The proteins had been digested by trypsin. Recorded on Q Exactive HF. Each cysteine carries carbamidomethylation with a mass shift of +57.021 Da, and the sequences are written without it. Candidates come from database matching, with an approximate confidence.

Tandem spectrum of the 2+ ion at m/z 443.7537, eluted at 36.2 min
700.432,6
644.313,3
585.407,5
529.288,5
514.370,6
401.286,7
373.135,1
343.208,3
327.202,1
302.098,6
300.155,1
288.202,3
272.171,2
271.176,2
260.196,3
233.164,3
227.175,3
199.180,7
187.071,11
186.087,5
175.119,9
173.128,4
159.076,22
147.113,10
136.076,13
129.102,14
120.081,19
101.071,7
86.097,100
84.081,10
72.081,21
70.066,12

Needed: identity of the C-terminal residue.
It is arginine (R).

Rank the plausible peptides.
DADALIIR
Confidence in the match: 99%
Runners-up: none

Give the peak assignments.
86.097 is imm. L/I, 159.076 is a2, 175.119 is y1, 187.071 is b2, 199.180 is internal-LI-CO, 227.175 is internal-LI, 271.176 is y2-NH3, 288.202 is y2, 300.155 is internal-DAL, 302.098 is b3, 373.135 is b4, 401.286 is y3, 514.370 is y4, 585.407 is y5, 700.432 is y6